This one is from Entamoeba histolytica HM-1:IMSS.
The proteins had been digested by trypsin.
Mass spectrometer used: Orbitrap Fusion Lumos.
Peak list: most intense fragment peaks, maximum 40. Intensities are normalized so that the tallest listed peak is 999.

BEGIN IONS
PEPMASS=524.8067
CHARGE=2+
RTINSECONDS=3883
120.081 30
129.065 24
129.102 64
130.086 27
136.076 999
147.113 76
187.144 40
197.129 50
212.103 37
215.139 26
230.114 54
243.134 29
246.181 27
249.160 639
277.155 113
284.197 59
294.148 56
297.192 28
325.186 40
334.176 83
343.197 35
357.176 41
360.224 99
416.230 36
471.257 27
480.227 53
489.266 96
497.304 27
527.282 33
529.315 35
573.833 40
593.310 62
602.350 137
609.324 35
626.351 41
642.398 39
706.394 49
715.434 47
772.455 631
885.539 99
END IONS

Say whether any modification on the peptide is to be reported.
No, none.

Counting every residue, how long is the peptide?
It has 9 residues.

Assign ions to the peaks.
y1-H2O 129.102, y1-NH3 130.086, immonium Y 136.076, y1 147.113, int LE-CO 215.139, int LE 243.134, y2 246.181, a2 249.160, b2 277.155, int LGL 284.197, b3 334.176, y3-NH3 343.197, int LEN 357.176, y3 360.224, y4-H2O 471.257, y4 489.266, y5 602.350, y6 715.434, y7 772.455, y8 885.539

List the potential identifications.
YLGLLENVK, 0.99
Probable second peptide in the scan: GATLIIWM[+15.9949]K, charge 2, m/z 524.80; its peaks: b2 129.065, b3 230.114, y2 294.148, y3 480.227, y4 593.310, y5 706.394